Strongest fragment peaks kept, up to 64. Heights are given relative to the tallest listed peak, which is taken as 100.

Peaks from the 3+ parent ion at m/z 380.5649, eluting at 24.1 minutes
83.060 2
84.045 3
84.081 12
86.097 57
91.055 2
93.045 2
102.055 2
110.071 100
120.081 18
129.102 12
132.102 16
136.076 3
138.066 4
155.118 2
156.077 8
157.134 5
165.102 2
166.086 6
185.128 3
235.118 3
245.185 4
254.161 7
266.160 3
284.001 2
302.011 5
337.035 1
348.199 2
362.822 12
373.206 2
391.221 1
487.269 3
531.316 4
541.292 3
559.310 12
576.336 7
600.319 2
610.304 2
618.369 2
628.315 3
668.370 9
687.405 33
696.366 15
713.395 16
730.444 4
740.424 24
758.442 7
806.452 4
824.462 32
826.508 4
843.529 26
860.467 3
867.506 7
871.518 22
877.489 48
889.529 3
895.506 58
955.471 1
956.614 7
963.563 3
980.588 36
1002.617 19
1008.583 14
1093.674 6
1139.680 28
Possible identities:
1. HPRPAHKAIL, confident
PTMs: none
Molecular formula: C52H86N18O11
Calculated mass: 1138.6723 Da
Error: +0.5 ppm
Bond coverage: 8 of 9
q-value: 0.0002
Source protein: Leucine-zipper-like transcriptional regulator 1 (LZTR1, Q8N653)
Residues: 676-685
Organism: Homo sapiens
Observed mass: 1138.673 Da
Peak assignments:
84.08,imm(K-NH3)
86.10,imm(L/I)
110.07,imm(H)
132.10,y1
157.13,int. AI-CO
185.13,int. AI
235.12,b2
245.19,y2
254.16,int. PR
266.16,int. HK
373.21,b3-H2O
391.22,b3
531.32,a5
559.31,b5
618.37,int. PAHKAI
668.37,a6
687.41,int. PRPAHK
696.37,b6
806.45,b7-H2O
824.46,b7
867.51,a8
877.49,b8-H2O
895.51,b8
980.59,a9
1002.62,y9
1008.58,b9
1139.68,p

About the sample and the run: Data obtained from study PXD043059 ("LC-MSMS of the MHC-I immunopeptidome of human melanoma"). Sampled organism(s): Homo sapiens. Conditions of this sample: extract: MHC class I immunoprecipitated peptides. No digest: the peptides were measured without adding a protease. The mass spectrometer was orbitrap.